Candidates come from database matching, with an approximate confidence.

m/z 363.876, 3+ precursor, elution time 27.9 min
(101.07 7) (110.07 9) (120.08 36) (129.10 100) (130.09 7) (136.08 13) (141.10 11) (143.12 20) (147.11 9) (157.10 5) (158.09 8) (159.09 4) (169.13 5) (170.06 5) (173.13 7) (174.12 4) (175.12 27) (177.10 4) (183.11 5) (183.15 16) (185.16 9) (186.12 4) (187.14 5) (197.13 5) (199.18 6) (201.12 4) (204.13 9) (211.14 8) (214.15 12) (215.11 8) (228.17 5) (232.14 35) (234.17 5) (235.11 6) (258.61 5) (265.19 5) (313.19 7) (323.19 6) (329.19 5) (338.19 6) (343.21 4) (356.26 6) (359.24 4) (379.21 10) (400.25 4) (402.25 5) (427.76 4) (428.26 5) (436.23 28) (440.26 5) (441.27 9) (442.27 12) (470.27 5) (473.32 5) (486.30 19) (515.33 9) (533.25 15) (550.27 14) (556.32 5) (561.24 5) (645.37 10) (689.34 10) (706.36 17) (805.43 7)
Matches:
1. (cam)-VKVGVNGFGR - 85%
Mods: carbamidomethylation on the N-terminus; Molecular formula: C48H80N16O13; Monoisotopic mass: 1088.6091 Da; Intensity explained: 49%; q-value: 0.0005; Neutral mass: 1088.606 Da; Order taken from the database: G4-V5
Fragment matches: 120.08 [immonium F], 129.10 [a1], 157.10 [b1], 158.09 [y1-NH3], 175.12 [y1], 215.11 [y2-NH3], 228.17 [internal-KV], 232.14 [y2], 356.26 [a3], 379.21 [y3], 436.23 [y4], 533.25 [y5-NH3], 550.27 [y5], 689.34 [y7-NH3], 706.36 [y7], 805.43 [y8]

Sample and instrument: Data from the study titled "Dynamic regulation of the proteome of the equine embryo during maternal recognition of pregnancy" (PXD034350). Derived from Equus caballus. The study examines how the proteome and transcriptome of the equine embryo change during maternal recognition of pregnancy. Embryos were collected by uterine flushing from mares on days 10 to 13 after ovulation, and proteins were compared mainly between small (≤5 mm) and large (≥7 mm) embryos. Embryo samples concentrated on 10K Amicon filters, short SDS-PAGE, in-gel reduction, alkylation, LysC and trypsin digestion; nano-LC on a 50 cm C18 EasySpray column coupled to a Q Exactive HF-X, data-dependent acquisition, MaxQuant analysis. The sample: material: embryo (conceptus). Digested with trypsin. Fragmentation method: HCD.